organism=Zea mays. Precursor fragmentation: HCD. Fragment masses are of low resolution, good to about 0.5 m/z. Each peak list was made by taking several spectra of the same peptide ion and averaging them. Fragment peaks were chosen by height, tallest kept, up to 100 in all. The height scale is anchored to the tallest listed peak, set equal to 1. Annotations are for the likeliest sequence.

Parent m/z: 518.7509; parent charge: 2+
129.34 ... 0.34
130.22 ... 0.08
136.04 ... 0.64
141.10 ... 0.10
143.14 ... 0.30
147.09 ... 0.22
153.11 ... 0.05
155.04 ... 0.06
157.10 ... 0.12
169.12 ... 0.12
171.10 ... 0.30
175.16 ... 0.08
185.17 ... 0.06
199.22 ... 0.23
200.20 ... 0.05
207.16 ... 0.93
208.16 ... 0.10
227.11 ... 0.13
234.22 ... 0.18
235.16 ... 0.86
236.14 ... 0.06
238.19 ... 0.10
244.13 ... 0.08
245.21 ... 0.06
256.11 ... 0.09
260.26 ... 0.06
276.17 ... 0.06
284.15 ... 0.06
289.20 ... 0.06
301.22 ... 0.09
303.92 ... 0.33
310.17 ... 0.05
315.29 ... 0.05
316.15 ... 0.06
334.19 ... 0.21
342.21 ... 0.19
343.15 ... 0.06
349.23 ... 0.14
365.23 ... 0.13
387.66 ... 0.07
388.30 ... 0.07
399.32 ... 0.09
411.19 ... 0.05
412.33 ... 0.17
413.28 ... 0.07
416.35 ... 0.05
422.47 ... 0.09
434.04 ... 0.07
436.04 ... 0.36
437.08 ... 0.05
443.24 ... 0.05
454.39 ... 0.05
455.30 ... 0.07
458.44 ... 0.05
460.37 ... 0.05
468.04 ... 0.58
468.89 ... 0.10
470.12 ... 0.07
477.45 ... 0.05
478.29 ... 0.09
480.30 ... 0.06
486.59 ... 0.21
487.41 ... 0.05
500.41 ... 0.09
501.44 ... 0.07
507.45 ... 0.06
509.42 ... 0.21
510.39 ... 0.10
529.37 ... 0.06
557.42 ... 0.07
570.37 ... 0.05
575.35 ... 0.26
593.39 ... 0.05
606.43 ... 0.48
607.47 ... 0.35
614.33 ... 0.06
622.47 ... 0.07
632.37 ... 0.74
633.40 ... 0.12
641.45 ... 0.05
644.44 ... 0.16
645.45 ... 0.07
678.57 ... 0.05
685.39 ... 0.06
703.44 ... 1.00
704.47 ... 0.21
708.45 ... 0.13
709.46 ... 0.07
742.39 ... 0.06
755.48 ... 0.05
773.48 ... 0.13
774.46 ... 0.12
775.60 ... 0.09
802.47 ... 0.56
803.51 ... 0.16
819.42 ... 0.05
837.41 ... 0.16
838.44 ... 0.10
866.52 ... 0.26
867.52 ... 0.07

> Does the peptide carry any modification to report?
Negative.

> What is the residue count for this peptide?
It has 10 residues.

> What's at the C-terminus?
That is lysine (K).

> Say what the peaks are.
* 136.04 = imm. Y
* 147.09 = y1
* 207.16 = a2
* 234.22 = y2
* 235.16 = b2
* 316.15 = b3-H2O
* 334.19 = b3
* 349.23 = y3
* 478.29 = y4
* 557.42 = y5-H2O
* 575.35 = y5
* 614.33 = y6-H2O
* 632.37 = y6
* 633.40 = y6 iso1
* 685.39 = y7-H2O
* 703.44 = y7
* 704.47 = y7 iso1
* 802.47 = y8

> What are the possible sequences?
AYVAGPEDSK
Reliability: firm